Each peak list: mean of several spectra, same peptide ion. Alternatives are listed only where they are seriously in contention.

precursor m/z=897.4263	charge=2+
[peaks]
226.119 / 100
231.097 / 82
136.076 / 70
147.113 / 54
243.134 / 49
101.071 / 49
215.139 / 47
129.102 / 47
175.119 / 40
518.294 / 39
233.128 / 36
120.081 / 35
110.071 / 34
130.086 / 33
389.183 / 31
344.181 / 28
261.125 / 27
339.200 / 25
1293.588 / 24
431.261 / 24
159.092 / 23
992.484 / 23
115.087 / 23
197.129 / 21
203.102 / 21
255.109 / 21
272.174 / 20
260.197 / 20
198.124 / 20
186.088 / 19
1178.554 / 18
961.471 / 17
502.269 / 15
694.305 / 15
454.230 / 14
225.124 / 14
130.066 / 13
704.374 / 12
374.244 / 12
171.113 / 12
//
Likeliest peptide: YPQLNGEGSGSWSGNLK
ID confidence: 99%
Other contenders: n/a
Chemical formula: C78H116N22O27
Calculated monoisotopic mass: 1792.8380 Da
Cleavages seen: 11 of 16
Protein's organism: Escherichia coli
Fragment matches:
| m/z | ion |
|---|---|
| 101.07 | Imm-Q |
| 129.10 | y1-H2O |
| 130.09 | y1-NH3 |
| 136.08 | Imm-Y |
| 147.11 | y1 |
| 159.09 | Imm-W |
| 233.13 | a2 |
| 260.20 | y2 |
| 261.13 | b2 |
| 339.20 | int. PQL |
| 374.24 | y3 |
| 389.18 | b3 |
| 431.26 | y4 |
| 502.27 | b4 |
| 518.29 | y5 |
| 704.37 | y6 |
| 992.48 | y10 |
| 1178.55 | y12 |

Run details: Sampled organism(s): Escherichia coli. The experiment used HCD for fragmentation.